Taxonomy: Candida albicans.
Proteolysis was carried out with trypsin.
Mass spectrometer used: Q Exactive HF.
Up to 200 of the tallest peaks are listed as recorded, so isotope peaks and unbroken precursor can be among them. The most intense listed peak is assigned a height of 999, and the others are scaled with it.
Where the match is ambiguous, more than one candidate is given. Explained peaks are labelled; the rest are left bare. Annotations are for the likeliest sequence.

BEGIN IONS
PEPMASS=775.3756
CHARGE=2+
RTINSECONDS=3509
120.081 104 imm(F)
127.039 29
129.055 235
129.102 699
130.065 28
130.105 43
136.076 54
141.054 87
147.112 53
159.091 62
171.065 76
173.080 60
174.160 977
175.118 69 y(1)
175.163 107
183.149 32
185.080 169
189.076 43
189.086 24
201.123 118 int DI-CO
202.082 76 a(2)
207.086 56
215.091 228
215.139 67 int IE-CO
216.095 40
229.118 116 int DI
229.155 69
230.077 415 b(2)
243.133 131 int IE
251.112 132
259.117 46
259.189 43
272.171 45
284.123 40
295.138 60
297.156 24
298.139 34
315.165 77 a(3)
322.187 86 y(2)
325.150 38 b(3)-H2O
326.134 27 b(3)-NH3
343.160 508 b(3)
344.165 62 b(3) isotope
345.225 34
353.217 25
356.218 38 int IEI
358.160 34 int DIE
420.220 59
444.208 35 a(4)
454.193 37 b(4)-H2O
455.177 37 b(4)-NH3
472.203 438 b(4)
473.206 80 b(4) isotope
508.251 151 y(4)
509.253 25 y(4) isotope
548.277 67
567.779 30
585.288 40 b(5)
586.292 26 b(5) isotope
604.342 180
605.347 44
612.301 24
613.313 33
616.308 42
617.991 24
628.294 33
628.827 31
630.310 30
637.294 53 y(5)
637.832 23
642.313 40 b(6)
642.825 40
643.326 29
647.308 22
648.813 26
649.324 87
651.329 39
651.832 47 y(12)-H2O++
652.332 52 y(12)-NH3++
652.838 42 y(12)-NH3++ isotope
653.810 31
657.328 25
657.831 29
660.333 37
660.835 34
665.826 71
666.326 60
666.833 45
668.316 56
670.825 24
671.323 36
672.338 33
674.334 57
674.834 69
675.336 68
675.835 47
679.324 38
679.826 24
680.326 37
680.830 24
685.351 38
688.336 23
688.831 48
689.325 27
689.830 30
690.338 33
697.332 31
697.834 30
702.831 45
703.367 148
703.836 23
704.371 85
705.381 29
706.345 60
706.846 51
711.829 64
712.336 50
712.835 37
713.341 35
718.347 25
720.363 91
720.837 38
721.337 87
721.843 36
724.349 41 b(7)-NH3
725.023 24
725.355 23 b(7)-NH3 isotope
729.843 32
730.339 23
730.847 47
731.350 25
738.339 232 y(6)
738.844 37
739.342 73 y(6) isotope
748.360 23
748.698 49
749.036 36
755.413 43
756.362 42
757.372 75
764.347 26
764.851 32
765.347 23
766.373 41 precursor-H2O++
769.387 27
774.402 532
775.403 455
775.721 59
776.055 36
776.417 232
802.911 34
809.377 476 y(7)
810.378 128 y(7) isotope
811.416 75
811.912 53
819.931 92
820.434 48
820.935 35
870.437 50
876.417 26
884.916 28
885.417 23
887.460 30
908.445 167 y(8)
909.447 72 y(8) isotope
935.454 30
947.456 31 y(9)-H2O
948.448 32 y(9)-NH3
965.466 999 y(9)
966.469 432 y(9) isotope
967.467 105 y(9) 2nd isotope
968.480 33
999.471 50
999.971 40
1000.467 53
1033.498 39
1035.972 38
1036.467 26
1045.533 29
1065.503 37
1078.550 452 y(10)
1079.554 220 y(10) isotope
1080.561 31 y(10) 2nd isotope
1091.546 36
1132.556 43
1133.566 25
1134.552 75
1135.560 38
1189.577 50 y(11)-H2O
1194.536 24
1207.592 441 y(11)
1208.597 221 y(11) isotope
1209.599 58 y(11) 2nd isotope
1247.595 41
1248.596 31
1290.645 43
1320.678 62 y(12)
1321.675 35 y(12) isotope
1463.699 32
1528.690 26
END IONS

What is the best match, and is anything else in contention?
1. NDIEIGVATEGEFR (99%)

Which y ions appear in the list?
y1, y2, y4, y5, y6, y7, y8, y9, y10, y11 and y12.

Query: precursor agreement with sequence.
The theoretical value, m/z 775.3783, yields a relative error of -3.5 ppm.

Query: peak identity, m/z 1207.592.
The annotation at m/z 1207.592 is y(11), which stands for the last 11 residues (EIGVATEGEFR), charge 1+.